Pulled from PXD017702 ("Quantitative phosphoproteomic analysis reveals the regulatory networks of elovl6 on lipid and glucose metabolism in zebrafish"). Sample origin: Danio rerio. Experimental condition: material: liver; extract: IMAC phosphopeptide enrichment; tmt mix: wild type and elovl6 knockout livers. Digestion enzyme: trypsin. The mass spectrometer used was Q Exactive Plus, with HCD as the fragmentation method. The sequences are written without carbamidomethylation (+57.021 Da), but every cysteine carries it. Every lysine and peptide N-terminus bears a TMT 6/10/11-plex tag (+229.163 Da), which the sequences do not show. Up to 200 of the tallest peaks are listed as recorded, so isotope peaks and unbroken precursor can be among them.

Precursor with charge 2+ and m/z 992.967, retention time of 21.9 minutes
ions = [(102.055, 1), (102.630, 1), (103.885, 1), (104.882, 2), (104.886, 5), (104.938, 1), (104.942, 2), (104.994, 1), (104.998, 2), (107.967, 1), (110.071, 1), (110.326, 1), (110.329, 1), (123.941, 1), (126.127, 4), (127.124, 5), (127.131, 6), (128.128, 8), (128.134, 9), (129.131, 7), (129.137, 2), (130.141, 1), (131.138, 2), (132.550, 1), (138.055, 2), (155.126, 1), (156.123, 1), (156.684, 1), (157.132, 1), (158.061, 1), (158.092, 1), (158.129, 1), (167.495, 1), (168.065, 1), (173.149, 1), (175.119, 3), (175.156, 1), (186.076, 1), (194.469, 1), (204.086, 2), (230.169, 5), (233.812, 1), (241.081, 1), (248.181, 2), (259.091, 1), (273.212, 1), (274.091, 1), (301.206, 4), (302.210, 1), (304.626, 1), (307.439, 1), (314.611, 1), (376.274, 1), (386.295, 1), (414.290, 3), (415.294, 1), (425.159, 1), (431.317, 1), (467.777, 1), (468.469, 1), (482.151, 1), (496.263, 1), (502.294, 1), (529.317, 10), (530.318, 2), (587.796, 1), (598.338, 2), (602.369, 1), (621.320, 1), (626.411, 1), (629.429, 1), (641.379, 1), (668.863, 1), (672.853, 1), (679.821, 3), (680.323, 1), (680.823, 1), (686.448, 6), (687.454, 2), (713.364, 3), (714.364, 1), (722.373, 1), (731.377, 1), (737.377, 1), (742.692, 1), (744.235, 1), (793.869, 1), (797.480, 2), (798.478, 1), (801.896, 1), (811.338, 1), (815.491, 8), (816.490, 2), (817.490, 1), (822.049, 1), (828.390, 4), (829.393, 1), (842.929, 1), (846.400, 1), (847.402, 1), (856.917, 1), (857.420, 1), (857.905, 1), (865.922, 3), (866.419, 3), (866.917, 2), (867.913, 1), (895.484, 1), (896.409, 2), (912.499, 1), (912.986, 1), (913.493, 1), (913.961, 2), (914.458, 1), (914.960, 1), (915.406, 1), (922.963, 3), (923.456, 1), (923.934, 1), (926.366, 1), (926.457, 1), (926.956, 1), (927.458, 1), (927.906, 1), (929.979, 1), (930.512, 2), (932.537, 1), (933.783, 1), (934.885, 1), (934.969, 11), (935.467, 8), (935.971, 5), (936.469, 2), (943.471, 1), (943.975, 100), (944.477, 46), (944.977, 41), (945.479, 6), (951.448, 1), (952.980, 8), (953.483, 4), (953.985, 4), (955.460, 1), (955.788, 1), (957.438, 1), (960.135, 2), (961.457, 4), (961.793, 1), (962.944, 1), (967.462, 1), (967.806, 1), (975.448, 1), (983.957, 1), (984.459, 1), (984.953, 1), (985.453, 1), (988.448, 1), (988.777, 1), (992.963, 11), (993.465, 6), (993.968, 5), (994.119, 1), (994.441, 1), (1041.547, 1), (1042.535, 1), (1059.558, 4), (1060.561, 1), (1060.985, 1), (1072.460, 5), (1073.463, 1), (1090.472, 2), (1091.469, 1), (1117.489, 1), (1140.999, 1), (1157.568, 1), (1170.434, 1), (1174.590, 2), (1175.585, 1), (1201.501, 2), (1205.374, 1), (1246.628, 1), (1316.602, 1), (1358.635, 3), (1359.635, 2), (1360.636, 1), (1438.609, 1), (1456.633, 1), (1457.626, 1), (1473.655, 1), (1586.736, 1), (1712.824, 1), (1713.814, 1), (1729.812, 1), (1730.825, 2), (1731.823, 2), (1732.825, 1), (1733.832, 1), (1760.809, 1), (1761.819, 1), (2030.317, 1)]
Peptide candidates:
* LAS(ph)DDDEDEGPKR: medium, 70%
Measured neutral mass: 1983.919 Da
Marked peaks:
- y1, 175.119
- y3, 629.429
- y4, 686.448
- y5, 815.491
- y6, 930.512
- y7, 1059.558
- y8, 1174.590
- y8++, 587.796
- b2, 414.290
- b5, 811.338
- b6, 926.366
- b8, 1170.434
- y1-NH3, 158.092
- y5-H2O, 797.480
- y6-H2O, 912.499
- y7-H2O, 1041.547
- y7-NH3, 1042.535
- y8-NH3, 1157.568
- y11-H3PO4, 1473.655
- b4-H3PO4, 598.338
- b5-H3PO4, 713.364
- b6-H3PO4, 828.390
- b7-H3PO4, 957.438
- b8-H3PO4, 1072.460
- b9-H3PO4, 1201.501
- b12-H3PO4, 1712.824
- b12-H3PO4++, 856.917
- a2, 386.295
- precursor-H3PO4++, 943.975
- precursor-H2O++, 983.957
- precursor++, 992.963
- int(EGPK), 641.379
- imm. E, 102.055
- intact tag, 230.169
- tag reporter, 126.127
- tag reporter, 127.124
- tag reporter, 127.131
- tag reporter, 128.128
- tag reporter, 128.134
- tag reporter, 129.131
- tag reporter, 129.137
- tag reporter, 130.141
- tag reporter, 131.138
- b2 iso1, 415.294
- y4 iso1, 687.454
- b5-H3PO4 iso1, 714.364
- y5-H2O iso1, 798.478
- y5 iso1, 816.490
- y5 iso2, 817.490
- b6-H3PO4 iso1, 829.393
- b12-H3PO4++ iso1, 857.420
- precursor-H3PO4++ iso1, 944.477
- precursor-H3PO4++ iso2, 944.977
- precursor-H3PO4++ iso3, 945.479
- precursor-H2O++ iso1, 984.459
- precursor-H2O++ iso2, 984.953
- precursor-H2O++ iso3, 985.453
- precursor++ iso1, 993.465
- precursor++ iso2, 993.968
- y7 iso1, 1060.561
- b8-H3PO4 iso1, 1073.463
- y8 iso1, 1175.585
- b12-H3PO4 iso1, 1713.814